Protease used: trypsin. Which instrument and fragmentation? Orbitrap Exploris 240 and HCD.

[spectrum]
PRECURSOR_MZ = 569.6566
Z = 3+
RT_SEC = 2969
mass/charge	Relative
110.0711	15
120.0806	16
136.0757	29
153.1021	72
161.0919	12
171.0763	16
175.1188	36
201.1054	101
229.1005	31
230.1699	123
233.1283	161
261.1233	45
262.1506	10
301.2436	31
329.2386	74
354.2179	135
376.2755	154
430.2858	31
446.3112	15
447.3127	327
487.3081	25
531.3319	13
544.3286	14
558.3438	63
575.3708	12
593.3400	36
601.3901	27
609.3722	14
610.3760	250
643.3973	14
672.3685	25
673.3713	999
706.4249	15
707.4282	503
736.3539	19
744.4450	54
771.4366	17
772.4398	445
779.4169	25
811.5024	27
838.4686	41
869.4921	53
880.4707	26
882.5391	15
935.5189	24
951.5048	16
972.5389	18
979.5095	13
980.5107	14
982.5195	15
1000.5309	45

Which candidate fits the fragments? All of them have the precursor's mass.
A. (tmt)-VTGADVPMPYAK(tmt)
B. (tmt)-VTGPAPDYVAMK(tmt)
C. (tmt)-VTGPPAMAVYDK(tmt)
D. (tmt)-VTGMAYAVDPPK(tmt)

Choose A, (tmt)-VTGADVPMPYAK(tmt).

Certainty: 99%
Peak annotations: {"136.0757": "imm. Y", "201.1054": "int(PM-CO)", "229.1005": "int(PM)", "230.1699": "tag ion", "233.1283": "int(PY-CO)", "261.1233": "int(PY)", "301.2436": "a1", "329.2386": "b1", "354.2179": "y4++", "376.2755": "y1", "430.2858": "b2", "447.3127": "y2", "487.3081": "b3", "558.3438": "b4", "610.3760": "y3", "673.3713": "b5", "707.4282": "y4", "744.4450": "a6", "772.4398": "b6", "838.4686": "y5", "869.4921": "b7", "935.5189": "y6", "972.5389": "a8", "982.5195": "b8-H2O", "1000.5309": "b8"}